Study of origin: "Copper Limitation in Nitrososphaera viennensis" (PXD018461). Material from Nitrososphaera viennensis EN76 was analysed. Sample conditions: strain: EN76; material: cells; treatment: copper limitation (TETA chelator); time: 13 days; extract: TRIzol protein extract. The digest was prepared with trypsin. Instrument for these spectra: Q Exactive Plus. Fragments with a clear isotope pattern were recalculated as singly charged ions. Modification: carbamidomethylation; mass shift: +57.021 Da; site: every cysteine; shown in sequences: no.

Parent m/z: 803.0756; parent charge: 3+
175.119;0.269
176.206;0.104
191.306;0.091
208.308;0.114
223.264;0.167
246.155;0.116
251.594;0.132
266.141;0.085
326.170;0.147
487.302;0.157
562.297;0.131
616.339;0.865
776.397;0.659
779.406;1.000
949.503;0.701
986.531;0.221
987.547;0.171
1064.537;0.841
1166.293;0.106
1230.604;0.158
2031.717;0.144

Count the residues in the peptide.
It has 20 residues.

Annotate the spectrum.
175.119 [y_1], 246.155 [y_2], 487.302 [y_4], 616.339 [y_5], 779.406 [y_6], 949.503 [y_8], 1064.537 [y_9], 776.397 [b_6], 986.531 [b_8], 1230.604 [b_10], 326.170 [internal PID], 562.297 [internal LREY]

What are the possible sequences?
VDLREYPIDELDGLYEQLAR
Match probability: 0.99

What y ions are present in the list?
y1, y2, y4, y5, y6, y8 and y9.

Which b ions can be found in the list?
b6, b8 and b10.

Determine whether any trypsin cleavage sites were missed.
1, after R4.

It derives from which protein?
Histidinol-phosphate aminotransferase (hisC, A0A060HT08), residues 52 to 71.